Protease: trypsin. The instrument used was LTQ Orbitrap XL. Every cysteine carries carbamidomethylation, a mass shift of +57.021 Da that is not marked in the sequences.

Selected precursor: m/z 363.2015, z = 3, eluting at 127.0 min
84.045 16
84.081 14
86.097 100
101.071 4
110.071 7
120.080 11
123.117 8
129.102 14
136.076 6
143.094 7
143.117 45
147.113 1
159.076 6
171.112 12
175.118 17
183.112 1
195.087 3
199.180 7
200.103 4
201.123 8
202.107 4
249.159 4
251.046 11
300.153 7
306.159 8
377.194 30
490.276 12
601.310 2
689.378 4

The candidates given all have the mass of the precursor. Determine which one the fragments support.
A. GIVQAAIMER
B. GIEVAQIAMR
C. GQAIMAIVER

Choice B, GIEVAQIAMR. b and y ions that find a matching peak: 2 for A, 7 for B and 1 for C.

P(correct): 99%
Peaks accounted for: 84.05 [immonium E-H2O] | 86.10 [immonium L/I] | 101.07 [immonium Q] | 143.12 [a2] | 171.11 [b2] | 175.12 [y1] | 200.10 [int(AQ)] | 300.15 [b3] | 306.16 [y2] | 377.19 [y3] | 490.28 [y4] | 601.31 [y5-NH3] | 689.38 [y6]